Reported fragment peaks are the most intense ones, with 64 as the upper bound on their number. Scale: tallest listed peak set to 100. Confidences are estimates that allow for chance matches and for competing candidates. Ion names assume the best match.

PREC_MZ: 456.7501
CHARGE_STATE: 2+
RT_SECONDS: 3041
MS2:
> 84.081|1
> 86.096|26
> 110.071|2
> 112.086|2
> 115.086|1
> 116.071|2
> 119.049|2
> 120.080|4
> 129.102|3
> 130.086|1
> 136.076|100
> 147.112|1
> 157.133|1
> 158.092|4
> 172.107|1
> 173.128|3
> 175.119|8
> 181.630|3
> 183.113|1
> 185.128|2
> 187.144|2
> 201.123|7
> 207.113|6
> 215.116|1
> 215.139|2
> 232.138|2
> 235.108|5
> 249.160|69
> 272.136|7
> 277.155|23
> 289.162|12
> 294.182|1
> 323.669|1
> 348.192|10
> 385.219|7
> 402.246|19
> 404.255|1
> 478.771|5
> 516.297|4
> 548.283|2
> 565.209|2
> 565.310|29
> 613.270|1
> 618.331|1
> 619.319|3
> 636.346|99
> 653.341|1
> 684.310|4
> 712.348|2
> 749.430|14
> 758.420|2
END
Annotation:
  175.119 y1 +R
  232.138 y2 +G
  289.162 y3 +G
  402.246 y4 +L
  565.310 y5 +Y
  636.346 y6 +A
  749.430 y7 +L
  277.155 b2 +YL
  348.192 b3 +A
  158.092 y1-NH3
  215.116 y2-NH3
  272.136 y3-NH3
  385.219 y4-NH3
  548.283 y5-NH3
  619.319 y6-NH3
  249.160 a2
  157.133 int(LA-CO)
  185.128 int(LA)
  207.113 int(AY-CO)
  235.108 int(AY)
  86.096 imm L/I
  112.086 imm R-NH3
  136.076 imm Y
Assignment: YLAYLGGR, confident
PTMs: none | Formula: C43H65N11O11 | Backbone bonds with an ion: 7 of 7 | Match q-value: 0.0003 | Residues the ladder does not order: none

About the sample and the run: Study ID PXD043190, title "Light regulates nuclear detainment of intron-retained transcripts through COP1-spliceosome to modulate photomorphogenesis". Sample from Arabidopsis thaliana. Sample conditions: genotype: DCS3 overexpression (HA tag); treatment: immunoprecipitation bait DCS3 (HA tag). The proteins were cleaved with trypsin. Which instrument and fragmentation? Orbitrap Fusion and HCD.